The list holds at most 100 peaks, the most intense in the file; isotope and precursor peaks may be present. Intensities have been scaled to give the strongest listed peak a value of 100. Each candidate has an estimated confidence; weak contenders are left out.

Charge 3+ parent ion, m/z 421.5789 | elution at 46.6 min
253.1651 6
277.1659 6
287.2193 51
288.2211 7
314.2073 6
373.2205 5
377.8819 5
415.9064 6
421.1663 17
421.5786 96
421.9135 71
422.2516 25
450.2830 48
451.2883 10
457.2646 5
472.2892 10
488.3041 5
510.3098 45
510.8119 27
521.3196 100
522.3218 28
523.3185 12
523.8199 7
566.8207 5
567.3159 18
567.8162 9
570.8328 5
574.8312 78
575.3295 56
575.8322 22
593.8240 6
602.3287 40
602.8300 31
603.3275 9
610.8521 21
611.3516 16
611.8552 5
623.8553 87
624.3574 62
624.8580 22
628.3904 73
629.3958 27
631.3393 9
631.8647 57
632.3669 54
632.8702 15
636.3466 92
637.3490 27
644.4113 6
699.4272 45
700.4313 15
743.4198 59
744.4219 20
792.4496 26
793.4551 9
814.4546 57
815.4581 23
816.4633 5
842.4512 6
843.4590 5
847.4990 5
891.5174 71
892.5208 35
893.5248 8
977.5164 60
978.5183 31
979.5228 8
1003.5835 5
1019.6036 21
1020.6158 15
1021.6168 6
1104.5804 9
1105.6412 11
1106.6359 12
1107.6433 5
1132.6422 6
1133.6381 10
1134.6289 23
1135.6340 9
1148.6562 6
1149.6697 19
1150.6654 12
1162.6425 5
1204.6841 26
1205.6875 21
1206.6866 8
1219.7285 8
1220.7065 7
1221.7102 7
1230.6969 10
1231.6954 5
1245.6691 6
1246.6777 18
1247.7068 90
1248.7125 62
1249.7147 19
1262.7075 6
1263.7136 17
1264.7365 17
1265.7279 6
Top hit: LRYADRVKEL (99%)
Modified residues: none
Molecular formula: C56H95N17O16
Calculated monoisotopic mass: 1261.7143 Da
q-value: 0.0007
Observed mass: 1261.715 Da
Residues whose order the peaks leave open: none
Marked peaks:
m/z 488.30: y4
m/z 644.41: y5
m/z 373.22: z3
m/z 472.29: z4
m/z 743.42: z6
m/z 814.45: z7
m/z 977.52: z8
m/z 567.32: z9++
m/z 287.22: c2
m/z 450.28: c3
m/z 521.32: c4
m/z 636.35: c5
m/z 792.45: c6
m/z 891.52: c7
m/z 1019.60: c8
m/z 510.31: c8++
m/z 1148.66: c9
m/z 574.83: c9++
m/z 629.40: z5+H
m/z 744.42: z6+H
m/z 815.46: z7+H
m/z 1134.63: z9+H
m/z 253.17: b2-NH3
m/z 415.91: precursor-NH3+++
m/z 421.58: precursor+++
m/z 631.86: precursor++
m/z 288.22: c2 isotope
m/z 421.91: precursor+++ isotope
m/z 422.25: precursor+++ 2nd isotope
m/z 451.29: c3 isotope
m/z 510.81: c8++ isotope
m/z 522.32: c4 isotope
m/z 567.82: z9++ isotope
m/z 575.33: c9++ isotope
m/z 575.83: c9++ 2nd isotope
m/z 632.37: precursor++ isotope
m/z 632.87: precursor++ 2nd isotope
m/z 637.35: c5 isotope
m/z 793.46: c6 isotope
m/z 816.46: z7+H isotope
m/z 892.52: c7 isotope
m/z 893.52: c7 2nd isotope
m/z 978.52: z8 isotope
m/z 979.52: z8 2nd isotope
m/z 1020.62: c8 isotope
m/z 1021.62: c8 2nd isotope
m/z 1135.63: z9+H isotope

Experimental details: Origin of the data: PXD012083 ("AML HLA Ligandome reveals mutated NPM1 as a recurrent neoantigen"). Sample organism: Homo sapiens. Cell lysis, HLA class I capture with W6/32 or HLA-DR capture with L243 on Protein A Sepharose, acetic acid elution, MWCO filtration, C18 StageTip desalting; nanoLC-MS/MS on in-house C18 columns, Orbitrap Elite (patients) or Fusion Lumos (cell lines). The experiment did not involve protease digestion of the sample. How were the ions fragmented? By EThcD.